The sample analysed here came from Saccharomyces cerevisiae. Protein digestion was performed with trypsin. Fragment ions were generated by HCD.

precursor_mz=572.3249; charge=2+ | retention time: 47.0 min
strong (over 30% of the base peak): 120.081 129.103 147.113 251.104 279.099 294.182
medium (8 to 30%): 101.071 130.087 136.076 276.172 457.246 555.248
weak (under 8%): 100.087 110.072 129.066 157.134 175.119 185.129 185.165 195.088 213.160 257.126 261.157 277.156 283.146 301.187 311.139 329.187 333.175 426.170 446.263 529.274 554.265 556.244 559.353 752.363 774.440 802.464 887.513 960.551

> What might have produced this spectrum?
GAQLSQLLADK [0.99]

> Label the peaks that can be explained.
101.07 a2; 129.07 b2; 129.10 y1-H2O; 130.09 y1-NH3; 147.11 y1; 257.13 b3; 333.18 y3; 446.26 y4; 457.25 b5; 559.35 y5; 774.44 y7

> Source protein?
[Pyruvate dehydrogenase [acetyl-transferring]]-phosphatase 2, mitochondrial (PTC6, P25646), residues 74 to 84.